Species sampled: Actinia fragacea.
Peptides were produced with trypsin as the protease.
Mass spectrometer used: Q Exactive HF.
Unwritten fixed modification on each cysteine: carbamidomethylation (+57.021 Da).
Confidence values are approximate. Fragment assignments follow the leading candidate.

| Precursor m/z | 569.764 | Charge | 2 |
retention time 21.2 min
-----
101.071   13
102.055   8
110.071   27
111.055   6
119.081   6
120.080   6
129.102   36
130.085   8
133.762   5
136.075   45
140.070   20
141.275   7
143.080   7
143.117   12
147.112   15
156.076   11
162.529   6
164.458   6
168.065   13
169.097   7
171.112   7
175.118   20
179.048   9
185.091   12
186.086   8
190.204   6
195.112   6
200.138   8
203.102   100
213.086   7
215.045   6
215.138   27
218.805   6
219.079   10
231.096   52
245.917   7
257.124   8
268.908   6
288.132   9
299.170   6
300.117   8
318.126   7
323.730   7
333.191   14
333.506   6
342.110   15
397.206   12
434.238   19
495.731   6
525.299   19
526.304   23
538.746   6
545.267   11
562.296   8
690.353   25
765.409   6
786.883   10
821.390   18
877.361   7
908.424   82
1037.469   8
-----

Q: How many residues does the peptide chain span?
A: Number of residues: 9.

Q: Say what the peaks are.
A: 147.112 (y1 +K), 333.191 (y2 +W), 434.238 (y3 +T), 562.296 (y4 +Q), 690.353 (y5 +Q), 821.390 (y6 +M), 908.424 (y7 +S), 1037.469 (y8 +E), 231.096 (b2 +TE), 318.126 (b3 +S), 129.102 (y1-H2O), 130.085 (y1-NH3), 545.267 (y4-NH3), 213.086 (b2-H2O), 300.117 (b3-H2O), 203.102 (a2), 219.079 (int(SM)), 257.124 (int(QQ)), 288.132 (int(TW)), 101.071 (imm(Q)), 102.055 (imm(E))

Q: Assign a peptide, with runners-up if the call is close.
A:
1) TESMQQTWK (prob. 0.99)

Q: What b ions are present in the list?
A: b2 and b3.

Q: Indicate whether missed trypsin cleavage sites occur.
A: Count: 0.